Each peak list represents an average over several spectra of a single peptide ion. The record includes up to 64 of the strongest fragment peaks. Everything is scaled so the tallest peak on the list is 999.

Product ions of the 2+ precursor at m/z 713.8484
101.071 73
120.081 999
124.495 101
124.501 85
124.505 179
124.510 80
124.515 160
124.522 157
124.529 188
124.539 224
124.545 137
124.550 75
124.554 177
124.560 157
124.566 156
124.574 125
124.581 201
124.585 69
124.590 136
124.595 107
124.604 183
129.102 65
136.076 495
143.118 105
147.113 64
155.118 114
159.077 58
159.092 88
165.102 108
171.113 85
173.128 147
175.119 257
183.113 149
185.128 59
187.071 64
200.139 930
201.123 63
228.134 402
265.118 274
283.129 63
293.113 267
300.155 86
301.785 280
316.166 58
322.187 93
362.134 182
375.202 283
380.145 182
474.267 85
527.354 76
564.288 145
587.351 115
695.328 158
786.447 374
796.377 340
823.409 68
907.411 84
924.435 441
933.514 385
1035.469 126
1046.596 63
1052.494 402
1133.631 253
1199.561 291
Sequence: NLFQQTMNQFR (almost certain, 99%)
Elemental formula: C62H95N19O18S
Theoretical neutral mass: 1425.6823 Da
Bond coverage: 8 of 10
Protein: 2,3-dihydro-2,3-dihydroxybenzoate dehydrogenase (entA, P15047)
Position in protein: 109-119
Order taken from the database: N1-L2, N8-Q9
Annotation:
  101.071 imm Q
  120.081 imm F
  175.119 y1
  200.139 a2
  228.134 b2
  322.187 y2
  375.202 b3
  564.288 y4
  695.328 y5
  796.377 y6
  907.411 y7-NH3
  924.435 y7
  1035.469 y8-NH3
  1052.494 y8
  1199.561 y9

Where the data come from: In terms of species, the sample is from Escherichia coli. Spectra were acquired by HCD fragmentation.